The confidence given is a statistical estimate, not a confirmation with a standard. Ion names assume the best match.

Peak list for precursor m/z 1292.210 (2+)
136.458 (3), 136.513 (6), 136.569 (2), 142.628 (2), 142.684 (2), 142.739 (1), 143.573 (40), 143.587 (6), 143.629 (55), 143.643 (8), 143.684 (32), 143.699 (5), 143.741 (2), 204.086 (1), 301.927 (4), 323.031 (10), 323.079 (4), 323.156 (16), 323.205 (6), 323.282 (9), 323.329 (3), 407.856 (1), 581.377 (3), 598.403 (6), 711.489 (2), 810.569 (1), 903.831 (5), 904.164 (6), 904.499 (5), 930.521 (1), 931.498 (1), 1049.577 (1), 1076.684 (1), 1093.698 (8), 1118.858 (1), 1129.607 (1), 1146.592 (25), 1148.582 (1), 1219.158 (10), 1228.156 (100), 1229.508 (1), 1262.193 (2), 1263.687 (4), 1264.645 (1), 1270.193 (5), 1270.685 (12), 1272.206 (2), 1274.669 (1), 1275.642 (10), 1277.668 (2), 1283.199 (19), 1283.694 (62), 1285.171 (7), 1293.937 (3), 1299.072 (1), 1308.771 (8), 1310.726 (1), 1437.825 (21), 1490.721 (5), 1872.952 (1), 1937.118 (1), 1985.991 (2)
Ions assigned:
y5-NH3+ 581.377
y5+ 598.403
y6+ 711.489
y7+ 810.569
b9+ 930.521
y9+ 1093.698
b11+ 1146.592
b22++ 1219.158
b12+ 1275.642
precursor-H2O++ 1283.199
precursor-NH3++ 1283.694
y11+ 1308.771
y12+ 1437.825
b14+ 1490.721
b17+ 1872.952
b18+ 1985.991
Candidates:
#1 VNLGVGAYRTDESQPWVLPVVRK, 0.90
Modified residues: none
Calculated monoisotopic mass: 2582.3969 Da
Share of listed intensity explained: 32%
Protein's organism: Mus musculus
Measured neutral mass: 2582.405 Da

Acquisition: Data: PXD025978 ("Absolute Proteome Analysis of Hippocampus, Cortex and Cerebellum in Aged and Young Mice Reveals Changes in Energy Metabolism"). The sample was taken from Mus musculus. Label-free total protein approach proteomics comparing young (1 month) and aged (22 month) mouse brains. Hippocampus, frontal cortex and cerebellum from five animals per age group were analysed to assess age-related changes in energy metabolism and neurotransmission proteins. Recorded for this sample: strain: C57BL/10J; extract: SDS lysate, MED FASP LysC and trypsin digest. Proteolytic enzyme: trypsin. How were the spectra acquired? On Q Exactive HF, using HCD.